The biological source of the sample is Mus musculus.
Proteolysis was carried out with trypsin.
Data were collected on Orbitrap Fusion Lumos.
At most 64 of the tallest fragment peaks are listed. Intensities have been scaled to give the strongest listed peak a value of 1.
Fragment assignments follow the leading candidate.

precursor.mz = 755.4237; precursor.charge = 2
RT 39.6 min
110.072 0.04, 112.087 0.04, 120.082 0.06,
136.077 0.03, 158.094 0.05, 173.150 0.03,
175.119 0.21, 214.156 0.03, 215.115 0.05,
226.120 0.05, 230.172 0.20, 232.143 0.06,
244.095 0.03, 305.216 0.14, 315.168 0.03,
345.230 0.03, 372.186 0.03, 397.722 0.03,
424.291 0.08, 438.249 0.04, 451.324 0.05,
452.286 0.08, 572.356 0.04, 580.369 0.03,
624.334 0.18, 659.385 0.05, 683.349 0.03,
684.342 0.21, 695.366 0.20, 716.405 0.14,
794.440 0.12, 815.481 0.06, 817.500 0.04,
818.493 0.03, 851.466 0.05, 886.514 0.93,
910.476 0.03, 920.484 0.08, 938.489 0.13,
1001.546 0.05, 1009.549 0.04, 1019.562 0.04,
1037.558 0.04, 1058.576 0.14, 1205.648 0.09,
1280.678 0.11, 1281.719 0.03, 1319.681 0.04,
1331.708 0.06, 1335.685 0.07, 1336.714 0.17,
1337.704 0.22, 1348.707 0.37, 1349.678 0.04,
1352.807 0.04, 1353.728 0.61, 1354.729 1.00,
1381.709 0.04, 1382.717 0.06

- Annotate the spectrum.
    175.12 y1
  232.14 y2
  345.23 y3
  572.36 y5
  659.39 y6
  716.41 y7
  815.48 y8
  886.51 y9
  1001.55 y10
  1058.58 y11
  452.29 b1
  624.33 b3
  695.37 b4
  794.44 b5
  851.47 b6
  938.49 b7
  1037.56 b8
  158.09 y1-NH3
  215.12 y2-NH3
  920.48 b7-H2O
  1019.56 b8-H2O
  424.29 a1
  244.10 internal GDA
  315.17 internal SVQ
  112.09 imm. R-NH3
  120.08 imm. F
  305.22 cleaved tag

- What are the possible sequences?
  [TMTpro]-FGDAVGSVQLGR [secure, 99%]

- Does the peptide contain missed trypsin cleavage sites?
  Count: 0.

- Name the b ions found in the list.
  b1, b3, b4, b5, b6, b7 and b8.